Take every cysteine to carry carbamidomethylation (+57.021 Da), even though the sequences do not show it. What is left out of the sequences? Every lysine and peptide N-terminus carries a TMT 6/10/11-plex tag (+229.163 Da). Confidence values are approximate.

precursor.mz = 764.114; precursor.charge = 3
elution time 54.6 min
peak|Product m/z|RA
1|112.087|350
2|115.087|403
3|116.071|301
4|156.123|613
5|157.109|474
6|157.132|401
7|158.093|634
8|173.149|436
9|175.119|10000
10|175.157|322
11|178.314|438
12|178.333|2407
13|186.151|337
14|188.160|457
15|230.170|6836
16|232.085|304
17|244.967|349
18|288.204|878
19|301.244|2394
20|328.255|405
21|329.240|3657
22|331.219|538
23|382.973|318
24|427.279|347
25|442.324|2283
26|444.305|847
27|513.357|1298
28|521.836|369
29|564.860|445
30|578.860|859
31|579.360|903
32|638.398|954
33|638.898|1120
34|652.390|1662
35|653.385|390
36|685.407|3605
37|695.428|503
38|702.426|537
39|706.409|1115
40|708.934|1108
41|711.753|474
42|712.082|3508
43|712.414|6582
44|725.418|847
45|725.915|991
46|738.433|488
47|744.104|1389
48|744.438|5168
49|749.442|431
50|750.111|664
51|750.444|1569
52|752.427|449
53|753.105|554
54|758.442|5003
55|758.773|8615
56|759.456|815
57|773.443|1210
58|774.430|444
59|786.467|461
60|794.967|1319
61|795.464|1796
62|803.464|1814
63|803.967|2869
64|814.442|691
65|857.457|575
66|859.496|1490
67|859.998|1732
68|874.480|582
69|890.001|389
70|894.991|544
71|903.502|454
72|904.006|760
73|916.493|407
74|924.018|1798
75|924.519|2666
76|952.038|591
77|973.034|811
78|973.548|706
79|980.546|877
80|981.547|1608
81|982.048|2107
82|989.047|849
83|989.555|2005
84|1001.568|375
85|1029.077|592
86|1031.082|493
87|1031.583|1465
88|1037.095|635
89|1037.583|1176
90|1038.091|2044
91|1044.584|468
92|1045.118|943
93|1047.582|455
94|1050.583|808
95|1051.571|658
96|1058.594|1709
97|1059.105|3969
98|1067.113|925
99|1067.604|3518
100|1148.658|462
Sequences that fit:
1. VLAGDKNFITAEELRR, near certain, 99%
Elemental formula: C96[13C]8H174N26[15N]2O29
Monoisotopic mass: 2289.3211 Da
Share of listed intensity explained: 56%
Cleavages seen: 14 of 15
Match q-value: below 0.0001
Organism: Homo sapiens
Marked peaks: 175.119 y1+, 331.219 y2+, 444.305 y3+, 874.480 y7+, 803.464 y11++, 981.547 y15++, 329.240 b1+, 442.324 b2+, 513.357 b3+, 685.407 b5+, 521.836 b6++, 578.860 b7++, 652.390 b8++, 708.934 b9++, 759.456 b10++, 794.967 b11++, 859.496 b12++, 924.018 b13++, 980.546 b14++, 1058.594 b15++, 157.109 y1-H2O+, 158.093 y1-NH3+, 427.279 y3-NH3+, 857.457 y7-NH3+, 916.493 y14-NH3++, 973.034 y15-NH3++, 750.444 b10-H2O++, 786.467 b11-NH3++, 301.244 a1+, 758.442 precursor-NH3+++, 112.087 immonium R-NH3, 230.170 tag ion, 579.360 b7++ M+1, 758.773 precursor-NH3+++ M+1, 795.464 b11++ M+1, 803.967 y11++ M+1, 859.998 b12++ M+1, 924.519 b13++ M+1, 982.048 y15++ M+1

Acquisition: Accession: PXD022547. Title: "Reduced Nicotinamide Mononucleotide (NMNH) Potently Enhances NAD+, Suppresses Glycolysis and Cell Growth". Taxon: Homo sapiens. Experimental condition: material: cultured cells. The peptides come from proteins digested with trypsin. MS instrument: Orbitrap Fusion Lumos | fragmentation: HCD.